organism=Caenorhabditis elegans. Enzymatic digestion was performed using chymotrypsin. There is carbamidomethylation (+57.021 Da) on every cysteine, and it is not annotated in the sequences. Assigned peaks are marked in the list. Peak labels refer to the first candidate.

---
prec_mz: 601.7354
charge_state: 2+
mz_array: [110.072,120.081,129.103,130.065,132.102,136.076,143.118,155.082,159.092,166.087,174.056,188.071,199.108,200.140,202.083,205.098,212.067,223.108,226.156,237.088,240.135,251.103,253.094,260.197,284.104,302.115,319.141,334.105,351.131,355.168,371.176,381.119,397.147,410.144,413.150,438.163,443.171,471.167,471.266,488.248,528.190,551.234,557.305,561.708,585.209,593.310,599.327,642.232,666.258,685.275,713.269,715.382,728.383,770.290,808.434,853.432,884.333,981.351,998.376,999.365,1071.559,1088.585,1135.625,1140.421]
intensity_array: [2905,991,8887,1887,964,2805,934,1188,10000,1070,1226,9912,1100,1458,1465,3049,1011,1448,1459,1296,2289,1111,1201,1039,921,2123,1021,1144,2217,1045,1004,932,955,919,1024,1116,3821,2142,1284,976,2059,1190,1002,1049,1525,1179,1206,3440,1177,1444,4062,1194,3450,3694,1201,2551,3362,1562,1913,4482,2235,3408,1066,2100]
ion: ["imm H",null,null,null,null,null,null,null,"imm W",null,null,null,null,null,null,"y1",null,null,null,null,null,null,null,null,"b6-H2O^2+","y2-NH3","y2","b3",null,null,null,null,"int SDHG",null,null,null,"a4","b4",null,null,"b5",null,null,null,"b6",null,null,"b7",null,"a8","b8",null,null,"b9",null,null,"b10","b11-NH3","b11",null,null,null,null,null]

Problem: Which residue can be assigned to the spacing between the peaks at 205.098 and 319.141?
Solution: The distance between the peaks is 114.043, which fits the residue mass of asparagine (N), 114.043.

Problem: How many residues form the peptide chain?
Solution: Length: 12 residues.

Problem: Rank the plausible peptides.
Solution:
  MSDHGGGAGNNW	99%

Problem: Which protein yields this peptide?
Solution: Tubulin gamma chain (tbg-1, P34475), residues 95 to 106.